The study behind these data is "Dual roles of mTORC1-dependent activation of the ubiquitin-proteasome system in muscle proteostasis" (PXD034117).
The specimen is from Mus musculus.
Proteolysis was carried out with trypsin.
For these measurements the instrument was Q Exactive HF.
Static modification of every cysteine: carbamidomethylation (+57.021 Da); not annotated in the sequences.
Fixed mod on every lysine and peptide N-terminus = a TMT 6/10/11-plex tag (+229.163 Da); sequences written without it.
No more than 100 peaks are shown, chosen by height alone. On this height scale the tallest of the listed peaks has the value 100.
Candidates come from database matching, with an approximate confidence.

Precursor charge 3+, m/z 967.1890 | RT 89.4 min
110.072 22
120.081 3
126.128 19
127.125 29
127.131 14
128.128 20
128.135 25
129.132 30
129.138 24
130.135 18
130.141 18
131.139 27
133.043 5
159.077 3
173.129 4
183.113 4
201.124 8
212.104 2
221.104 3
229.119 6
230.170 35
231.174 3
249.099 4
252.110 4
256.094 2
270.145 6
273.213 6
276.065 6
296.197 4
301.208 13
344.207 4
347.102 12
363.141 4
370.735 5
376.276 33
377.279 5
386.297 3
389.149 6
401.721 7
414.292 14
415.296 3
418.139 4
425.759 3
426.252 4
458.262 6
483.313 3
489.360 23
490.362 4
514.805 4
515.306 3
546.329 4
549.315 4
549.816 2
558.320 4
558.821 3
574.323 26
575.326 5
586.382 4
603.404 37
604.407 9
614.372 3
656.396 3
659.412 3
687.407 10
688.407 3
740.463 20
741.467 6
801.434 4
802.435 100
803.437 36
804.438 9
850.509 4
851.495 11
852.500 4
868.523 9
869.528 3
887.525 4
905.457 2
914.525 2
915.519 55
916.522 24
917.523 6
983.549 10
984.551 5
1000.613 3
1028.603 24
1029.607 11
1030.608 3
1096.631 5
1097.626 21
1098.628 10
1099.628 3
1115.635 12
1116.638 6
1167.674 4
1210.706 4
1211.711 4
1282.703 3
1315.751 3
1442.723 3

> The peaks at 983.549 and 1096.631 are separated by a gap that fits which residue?
The gap equals 113.082 and corresponds to leucine or isoleucine (L/I), which has a residue mass of 113.084.

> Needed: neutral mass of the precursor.
With 1.00728 as the proton mass, (m/z − 1.00728) × 3 = 2898.545 Da.

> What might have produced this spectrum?
ALCLDLLSLSAACDALDQHNLK - near certain, 99%

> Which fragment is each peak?
110.07 (immonium H); 126.13 (tag reporter); 127.13 (tag reporter); 127.13 (tag reporter); 128.13 (tag reporter); 128.14 (tag reporter); 129.13 (tag reporter); 129.14 (tag reporter); 130.14 (tag reporter); 130.14 (tag reporter); 131.14 (tag reporter); 133.04 (immonium C(cam)); 159.08 (internal SA); 173.13 (internal LS-CO); 183.11 (internal LS-H2O); 201.12 (internal LS); 229.12 (internal LD); 230.17 (cleaved tag); 231.17 (cleaved tag 13C); 252.11 (internal HN); 273.21 (a1); 276.07 (internal CD); 301.21 (b1); 347.10 (internal ACD); 370.74 (y4^2); 376.28 (y1); 377.28 (y1 13C); 386.30 (a2); 389.15 (internal CLD); 414.29 (b2); 415.30 (b2 13C); 418.14 (internal AACD); 426.25 (y5-NH3^2); 489.36 (y2); 490.36 (y2 13C); 546.33 (a3); 574.32 (b3); 575.33 (b3 13C); 586.38 (y3-NH3); 603.40 (y3); 604.41 (y3 13C); 659.41 (a4); 687.41 (b4); 688.41 (b4 13C); 740.46 (y4); 741.47 (y4 13C); 802.44 (b5); 803.44 (b5 13C); 804.44 (b5 13C2); 851.50 (y5-NH3); 852.50 (y5-NH3 13C); 868.52 (y5); 869.53 (y5 13C); 887.53 (a6); 915.52 (b6); 916.52 (b6 13C); 917.52 (b6 13C2); 983.55 (y6); 984.55 (y6 13C); 1000.61 (a7); 1028.60 (b7); 1029.61 (b7 13C); 1030.61 (b7 13C2); 1096.63 (y7); 1097.63 (b8-H2O); 1098.63 (b8-H2O 13C); 1099.63 (b8-H2O 13C2); 1115.64 (b8); 1116.64 (b8 13C); 1167.67 (y8); 1210.71 (b9-H2O); 1211.71 (b9-H2O 13C); 1282.70 (y9); 1315.75 (b10); 1442.72 (y10)

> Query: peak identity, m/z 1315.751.
m/z 1315.751 is identified as b10, representing the first 10 residues (ALCLDLLSLS), charge 1+.

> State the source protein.
Dystrophin (Dmd, P11531), residues 3111 to 3132.